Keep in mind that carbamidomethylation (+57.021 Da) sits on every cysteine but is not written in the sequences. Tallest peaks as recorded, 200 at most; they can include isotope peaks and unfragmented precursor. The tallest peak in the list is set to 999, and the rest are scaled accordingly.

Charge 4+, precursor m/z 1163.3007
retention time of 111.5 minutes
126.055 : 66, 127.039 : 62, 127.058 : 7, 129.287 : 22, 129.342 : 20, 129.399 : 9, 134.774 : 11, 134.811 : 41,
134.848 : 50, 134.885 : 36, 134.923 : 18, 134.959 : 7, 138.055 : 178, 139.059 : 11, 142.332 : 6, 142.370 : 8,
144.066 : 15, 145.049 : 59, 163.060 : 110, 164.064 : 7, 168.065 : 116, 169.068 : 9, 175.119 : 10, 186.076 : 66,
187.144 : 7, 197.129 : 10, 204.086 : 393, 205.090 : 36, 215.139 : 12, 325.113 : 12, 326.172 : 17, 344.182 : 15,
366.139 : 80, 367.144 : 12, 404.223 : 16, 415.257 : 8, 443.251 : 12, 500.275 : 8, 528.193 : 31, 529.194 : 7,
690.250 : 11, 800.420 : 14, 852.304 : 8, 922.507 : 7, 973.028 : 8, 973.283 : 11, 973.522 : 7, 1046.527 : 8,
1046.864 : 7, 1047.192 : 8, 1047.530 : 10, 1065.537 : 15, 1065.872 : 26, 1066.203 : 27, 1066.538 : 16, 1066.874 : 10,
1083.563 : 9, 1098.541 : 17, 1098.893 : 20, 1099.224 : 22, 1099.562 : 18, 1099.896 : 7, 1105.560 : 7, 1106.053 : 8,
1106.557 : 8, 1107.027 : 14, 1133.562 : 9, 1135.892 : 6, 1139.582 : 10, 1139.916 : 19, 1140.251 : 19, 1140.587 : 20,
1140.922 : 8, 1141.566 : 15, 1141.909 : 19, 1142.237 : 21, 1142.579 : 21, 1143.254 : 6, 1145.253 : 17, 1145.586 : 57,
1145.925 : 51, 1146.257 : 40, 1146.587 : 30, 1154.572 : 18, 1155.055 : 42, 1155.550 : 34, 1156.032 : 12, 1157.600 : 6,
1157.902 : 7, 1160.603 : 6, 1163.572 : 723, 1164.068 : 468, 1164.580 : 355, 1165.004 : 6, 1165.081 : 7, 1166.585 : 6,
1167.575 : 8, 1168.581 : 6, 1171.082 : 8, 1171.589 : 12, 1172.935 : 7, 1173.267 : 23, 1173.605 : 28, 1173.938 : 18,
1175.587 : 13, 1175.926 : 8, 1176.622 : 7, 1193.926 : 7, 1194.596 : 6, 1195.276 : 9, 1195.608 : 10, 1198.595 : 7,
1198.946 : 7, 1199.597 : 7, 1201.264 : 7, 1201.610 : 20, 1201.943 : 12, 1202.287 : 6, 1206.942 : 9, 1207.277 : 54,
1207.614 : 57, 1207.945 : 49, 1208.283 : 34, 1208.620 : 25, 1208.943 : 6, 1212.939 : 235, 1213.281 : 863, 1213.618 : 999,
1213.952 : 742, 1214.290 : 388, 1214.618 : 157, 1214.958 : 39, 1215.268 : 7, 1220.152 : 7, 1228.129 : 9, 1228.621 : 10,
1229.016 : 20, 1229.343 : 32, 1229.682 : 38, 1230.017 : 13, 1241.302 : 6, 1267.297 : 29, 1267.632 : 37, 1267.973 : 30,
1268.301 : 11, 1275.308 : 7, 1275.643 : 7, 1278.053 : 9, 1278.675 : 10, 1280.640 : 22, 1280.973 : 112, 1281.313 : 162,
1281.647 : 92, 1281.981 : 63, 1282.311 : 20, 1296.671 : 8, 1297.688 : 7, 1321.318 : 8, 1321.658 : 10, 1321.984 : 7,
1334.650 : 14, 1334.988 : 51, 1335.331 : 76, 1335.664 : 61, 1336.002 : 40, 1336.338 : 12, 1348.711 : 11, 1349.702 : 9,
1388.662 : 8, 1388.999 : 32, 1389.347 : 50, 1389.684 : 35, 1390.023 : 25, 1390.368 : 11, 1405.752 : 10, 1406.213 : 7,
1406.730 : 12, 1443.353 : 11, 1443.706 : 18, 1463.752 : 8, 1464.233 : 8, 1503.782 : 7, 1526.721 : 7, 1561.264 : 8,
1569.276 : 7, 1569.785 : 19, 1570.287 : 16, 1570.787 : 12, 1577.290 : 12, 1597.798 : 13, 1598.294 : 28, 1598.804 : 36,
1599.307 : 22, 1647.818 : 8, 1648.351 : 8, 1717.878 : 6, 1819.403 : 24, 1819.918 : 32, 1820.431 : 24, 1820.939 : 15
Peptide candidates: no reliable match

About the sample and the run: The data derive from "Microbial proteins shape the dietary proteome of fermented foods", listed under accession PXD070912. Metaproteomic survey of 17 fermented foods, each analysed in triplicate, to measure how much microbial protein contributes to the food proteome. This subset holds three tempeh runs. Recorded for this sample: material: tempeh; extract: SDS lysate, S-Trap tryptic peptides. Protein digestion was performed with trypsin. Fragmentation: HCD; instrument: Orbitrap Exploris 480.